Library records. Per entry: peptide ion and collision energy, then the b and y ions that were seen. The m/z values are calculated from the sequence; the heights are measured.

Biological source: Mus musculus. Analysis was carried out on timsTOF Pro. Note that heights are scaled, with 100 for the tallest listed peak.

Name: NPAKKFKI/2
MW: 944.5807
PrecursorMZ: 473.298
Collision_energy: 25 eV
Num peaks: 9
407.27 19 y3
411.24 45 b4
535.36 84 y4
539.33 58 b5
663.46 100 y5
686.40 57 b6
734.49 70 y6
814.49 73 b7
831.55 68 y7

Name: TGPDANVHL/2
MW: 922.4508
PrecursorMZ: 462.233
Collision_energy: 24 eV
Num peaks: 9
368.23 22 y3
442.19 10 b5
482.27 16 y4
553.31 20 y5
556.24 17 b6
655.30 10 b7
668.34 42 y6
765.39 100 y7
822.41 34 y8

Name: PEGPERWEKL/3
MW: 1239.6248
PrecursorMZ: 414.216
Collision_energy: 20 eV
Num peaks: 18
333.66 29 b6++
366.21 26 y5++
389.24 18 y3
426.70 21 b7++
479.26 28 y7++
491.22 55 b8++
507.77 96 y8++
510.22 25 b5
555.27 35 b9++
572.29 100 y9++
575.32 9 y4
666.32 12 b6
731.42 22 y5
852.40 18 b7
860.46 24 y6
957.52 16 y7
981.44 13 b8
1014.54 7 y8

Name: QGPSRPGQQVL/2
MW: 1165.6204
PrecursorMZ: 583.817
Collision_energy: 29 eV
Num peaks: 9
370.17 100 b4
526.27 64 b5
623.33 60 b6
641.36 84 y6
797.46 29 y7
808.41 55 b8
936.46 75 b9
981.55 36 y9
1038.57 84 y10

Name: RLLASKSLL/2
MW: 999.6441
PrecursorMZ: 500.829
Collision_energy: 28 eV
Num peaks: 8
383.28 56 b3
454.31 39 b4
460.31 100 y4
541.35 19 b5
669.44 66 b6
756.47 64 b7
844.55 50 y8
869.56 50 b8

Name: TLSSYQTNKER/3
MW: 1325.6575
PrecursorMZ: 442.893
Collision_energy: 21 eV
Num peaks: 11
324.18 22 y5++
432.26 34 y3
469.74 40 y7++
513.25 46 y8++
546.30 31 y4
556.77 100 y9++
613.31 12 y10++
647.35 30 y5
775.41 25 y6
938.47 37 y7
1025.50 41 y8

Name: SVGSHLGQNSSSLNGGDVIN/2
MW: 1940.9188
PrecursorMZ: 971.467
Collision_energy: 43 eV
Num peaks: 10
460.24 39 y4
517.26 46 y5
574.28 26 y6
581.30 23 b6
688.33 46 y7
766.38 100 b8
801.41 55 y8
880.43 27 b9
888.44 27 y9
967.46 90 b10

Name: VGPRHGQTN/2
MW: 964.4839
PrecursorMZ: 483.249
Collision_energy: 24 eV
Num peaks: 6
410.25 51 b4
547.31 82 b5
604.33 100 b6
732.39 79 b7
809.40 53 y7
866.42 31 y8

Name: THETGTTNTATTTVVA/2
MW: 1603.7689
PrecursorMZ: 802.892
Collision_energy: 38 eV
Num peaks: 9
368.16 74 b3
389.24 74 y4
469.20 53 b4
526.23 81 b5
591.33 12 y6
728.32 100 b7
842.36 78 b8
943.41 51 b9
1014.45 12 b10

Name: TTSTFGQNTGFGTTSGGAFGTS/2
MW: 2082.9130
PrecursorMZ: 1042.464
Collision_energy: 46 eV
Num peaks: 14
391.18 66 b4
411.19 77 y4
482.22 63 y5
538.25 67 b5
539.25 62 y6
596.27 24 y7
683.30 100 y8
723.33 37 b7
784.35 33 y9
837.37 70 b8
885.39 11 y10
938.42 53 b9
942.42 36 y11
1089.48 74 y12